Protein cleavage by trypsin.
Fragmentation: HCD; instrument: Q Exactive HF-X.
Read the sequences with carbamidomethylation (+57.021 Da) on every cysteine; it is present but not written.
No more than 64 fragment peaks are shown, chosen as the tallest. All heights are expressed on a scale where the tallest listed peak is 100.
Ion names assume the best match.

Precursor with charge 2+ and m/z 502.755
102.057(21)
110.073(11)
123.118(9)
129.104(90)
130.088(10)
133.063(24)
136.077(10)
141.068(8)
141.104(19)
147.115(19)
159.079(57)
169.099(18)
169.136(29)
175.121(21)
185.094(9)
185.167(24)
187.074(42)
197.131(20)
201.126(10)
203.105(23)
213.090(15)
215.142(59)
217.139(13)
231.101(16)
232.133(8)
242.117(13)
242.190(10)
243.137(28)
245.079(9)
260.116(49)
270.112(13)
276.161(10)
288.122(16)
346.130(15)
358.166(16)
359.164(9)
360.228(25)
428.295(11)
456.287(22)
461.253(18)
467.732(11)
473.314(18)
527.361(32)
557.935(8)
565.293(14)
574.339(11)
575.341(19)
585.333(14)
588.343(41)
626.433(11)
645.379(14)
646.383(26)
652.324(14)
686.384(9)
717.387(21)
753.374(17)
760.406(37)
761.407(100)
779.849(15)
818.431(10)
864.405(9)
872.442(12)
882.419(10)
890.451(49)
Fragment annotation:
| m/z | ion |
|---|---|
| 133.063 | y1 +N |
| 232.133 | y2 +V |
| 360.228 | y3 +K |
| 473.314 | y4 +I |
| 588.343 | y5 +D |
| 717.387 | y6 +E |
| 818.431 | y7 +T |
| 187.074 | b2 +DA |
| 288.122 | b3 +T |
| 872.442 | b8 |
| 456.287 | y4-NH3 |
| 270.112 | b3-H2O |
| 159.079 | a2 |
| 346.130 | int(TED) |
| 358.166 | int(EDI) |
| 102.057 | imm(E) |
First choice: DATEDIKVN
P(correct): 0.99
Modified residues: none
Matched intensity: 26%
Backbone bonds with an ion: 7 of 8
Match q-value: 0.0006
Measured neutral mass: 1003.495 Da
Stretches of unproven order: D1-A2